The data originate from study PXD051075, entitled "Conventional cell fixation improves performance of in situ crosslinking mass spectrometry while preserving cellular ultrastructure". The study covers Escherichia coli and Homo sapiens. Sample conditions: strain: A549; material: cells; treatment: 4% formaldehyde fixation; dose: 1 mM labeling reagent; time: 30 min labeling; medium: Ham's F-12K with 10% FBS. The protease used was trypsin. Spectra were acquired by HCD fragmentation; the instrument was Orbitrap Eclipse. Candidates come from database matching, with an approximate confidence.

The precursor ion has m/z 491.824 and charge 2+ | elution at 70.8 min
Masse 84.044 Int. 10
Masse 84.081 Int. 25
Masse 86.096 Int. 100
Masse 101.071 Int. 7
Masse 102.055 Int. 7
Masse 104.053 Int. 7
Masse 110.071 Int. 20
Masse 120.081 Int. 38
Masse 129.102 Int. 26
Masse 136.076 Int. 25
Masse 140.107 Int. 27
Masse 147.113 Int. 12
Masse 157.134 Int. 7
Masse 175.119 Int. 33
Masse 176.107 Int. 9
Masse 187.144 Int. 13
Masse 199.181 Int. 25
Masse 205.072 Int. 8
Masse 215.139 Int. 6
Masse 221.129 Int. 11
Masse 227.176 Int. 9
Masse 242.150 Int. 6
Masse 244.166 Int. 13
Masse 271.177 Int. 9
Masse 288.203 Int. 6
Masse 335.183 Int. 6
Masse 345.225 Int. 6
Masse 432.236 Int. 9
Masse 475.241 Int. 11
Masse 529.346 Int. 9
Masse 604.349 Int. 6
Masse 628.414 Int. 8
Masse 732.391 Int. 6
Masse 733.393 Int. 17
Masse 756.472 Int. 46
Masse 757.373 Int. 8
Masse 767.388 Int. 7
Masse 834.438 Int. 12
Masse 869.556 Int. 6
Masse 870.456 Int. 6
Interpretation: ILGAVAK(+56.03)VR
Confidence: highly likely, 90%
Modified residues: propionylation on K7; Bond coverage: 5 of 8; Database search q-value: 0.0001; Species: Homo sapiens; Residues the ladder does not order: G3-A4, A6-V8
Peak labels: 86.096 (imm L/I); 756.472 (y(7)); 175.119 (y(1)); 199.181 (a(2)); 529.346 (y(4)); 227.176 (b(2)); 628.414 (y(5)); 869.556 (y(8)); 242.150 (int LGA)